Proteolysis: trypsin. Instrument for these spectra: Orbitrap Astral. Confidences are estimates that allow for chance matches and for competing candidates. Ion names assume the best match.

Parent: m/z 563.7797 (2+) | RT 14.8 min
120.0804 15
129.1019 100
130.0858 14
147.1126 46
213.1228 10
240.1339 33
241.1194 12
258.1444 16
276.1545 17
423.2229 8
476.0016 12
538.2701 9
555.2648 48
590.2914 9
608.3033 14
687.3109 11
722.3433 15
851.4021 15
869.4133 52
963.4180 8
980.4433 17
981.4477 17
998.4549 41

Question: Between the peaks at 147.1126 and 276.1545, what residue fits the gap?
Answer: The observed gap, 129.0419, agrees with the residue mass of glutamate (E), 129.0426.

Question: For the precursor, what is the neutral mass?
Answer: First m/z − 1.00728, then × 2: 1125.545 Da.

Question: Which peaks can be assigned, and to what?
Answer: 147.1126 [y1], 276.1545 [y2], 423.2229 [y3], 608.3033 [y5], 722.3433 [y6], 869.4133 [y7], 998.4549 [y8], 258.1444 [b2], 590.2914 [b5], 851.4021 [b7], 980.4433 [b8], 129.1019 [y1-H2O], 130.0858 [y1-NH3], 240.1339 [b2-H2O], 241.1194 [b2-NH3], 687.3109 [b6-NH3], 963.4180 [b8-NH3], 555.2648 [p-NH3++], 120.0804 [imm F], 981.4477 [b8 isotope]

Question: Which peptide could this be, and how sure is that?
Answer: KQ(deam)FNANFEK
Conf.: almost certain

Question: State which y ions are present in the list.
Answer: y1, y2, y3, y5, y6, y7 and y8.

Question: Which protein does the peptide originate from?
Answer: Periplasmic chaperone Spy (spy, Q8XDZ4), residues 136 to 144.